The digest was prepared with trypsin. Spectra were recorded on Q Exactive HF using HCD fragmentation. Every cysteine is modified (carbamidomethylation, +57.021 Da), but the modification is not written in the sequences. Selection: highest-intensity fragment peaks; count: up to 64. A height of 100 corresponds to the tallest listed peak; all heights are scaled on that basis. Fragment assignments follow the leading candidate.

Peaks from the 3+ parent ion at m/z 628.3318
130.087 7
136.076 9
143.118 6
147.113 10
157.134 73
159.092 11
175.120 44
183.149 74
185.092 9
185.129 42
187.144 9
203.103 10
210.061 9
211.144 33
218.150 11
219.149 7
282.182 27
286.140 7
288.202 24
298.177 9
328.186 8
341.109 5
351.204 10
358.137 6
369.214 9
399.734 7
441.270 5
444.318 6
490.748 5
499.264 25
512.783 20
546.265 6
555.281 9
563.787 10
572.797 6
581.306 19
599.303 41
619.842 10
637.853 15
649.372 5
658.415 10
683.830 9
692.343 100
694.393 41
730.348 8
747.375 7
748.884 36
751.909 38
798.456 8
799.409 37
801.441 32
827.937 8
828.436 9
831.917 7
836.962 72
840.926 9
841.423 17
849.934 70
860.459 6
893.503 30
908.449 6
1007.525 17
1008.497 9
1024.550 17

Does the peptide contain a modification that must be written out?
None.

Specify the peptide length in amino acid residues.
Residue count: 16.

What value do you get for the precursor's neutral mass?
Result 1881.974 Da; calc: (m/z − 1.00728) × 3.

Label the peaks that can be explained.
157.134 a2, 159.092 imm. W, 175.120 y1, 185.092 int. TT-H2O, 185.129 b2, 203.103 int. TT, 369.214 b4-H2O, 490.748 y8-NH3^2+, 499.264 y8^2+, 563.787 y9^2+, 599.303 y10^2+, 683.830 y11-NH3^2+, 692.343 y11^2+, 730.348 y6-NH3, 747.375 y6, 748.884 y12^2+, 799.409 y13^2+, 840.926 y14-H2O^2+, 841.423 y14-NH3^2+, 849.934 y14^2+, 860.459 y7

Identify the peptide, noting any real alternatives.
ALTTIWAEHLSEEARR
Confidence: high, 99%

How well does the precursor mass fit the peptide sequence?
Calculation gives m/z 628.3305, hence an error of +2.0 ppm.

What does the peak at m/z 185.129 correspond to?
The peak at m/z 185.129 is the ion b2, which here means the first 2 residues (AL), charge 1+.